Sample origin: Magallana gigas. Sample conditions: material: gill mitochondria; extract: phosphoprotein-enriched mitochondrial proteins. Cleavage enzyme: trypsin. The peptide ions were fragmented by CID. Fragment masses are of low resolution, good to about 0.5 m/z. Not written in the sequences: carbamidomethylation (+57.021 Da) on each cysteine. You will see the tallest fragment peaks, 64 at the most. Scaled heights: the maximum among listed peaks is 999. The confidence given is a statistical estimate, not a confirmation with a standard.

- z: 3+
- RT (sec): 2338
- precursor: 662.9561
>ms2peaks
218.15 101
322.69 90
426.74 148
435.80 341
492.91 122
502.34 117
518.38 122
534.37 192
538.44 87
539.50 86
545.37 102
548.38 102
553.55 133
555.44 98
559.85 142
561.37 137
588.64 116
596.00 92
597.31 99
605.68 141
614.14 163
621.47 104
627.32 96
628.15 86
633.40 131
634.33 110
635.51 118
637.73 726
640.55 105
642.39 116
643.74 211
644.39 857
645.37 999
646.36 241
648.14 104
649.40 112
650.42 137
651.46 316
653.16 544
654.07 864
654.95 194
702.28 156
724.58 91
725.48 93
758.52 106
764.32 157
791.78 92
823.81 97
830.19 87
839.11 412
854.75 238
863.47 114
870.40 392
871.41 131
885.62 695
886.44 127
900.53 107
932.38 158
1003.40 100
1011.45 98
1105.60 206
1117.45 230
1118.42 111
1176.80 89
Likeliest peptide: VAEDSAETEANPEPQEDR (0.90)
Precursor error: +0.7 ppm | Intensity explained: 23% | Backbone bonds with an ion: 5 of 17 | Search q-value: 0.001 | Precursor neutral mass: 1985.846 Da | Order not fixed by the main ion series: V1-E7, T8-E9, P12-E13, P14-R18
Peak labels:
m/z 644.39: y5+
m/z 870.40: y7+
m/z 435.80: y7++
m/z 1117.45: b11+
m/z 643.74: y11++
m/z 932.38: b9+
m/z 702.28: b7+
m/z 871.41: y7+ 13C
m/z 492.91: y8++
m/z 502.34: b10++ or b5+
m/z 1118.42: b11+ 13C
m/z 1003.40: b10+
m/z 322.69: y5++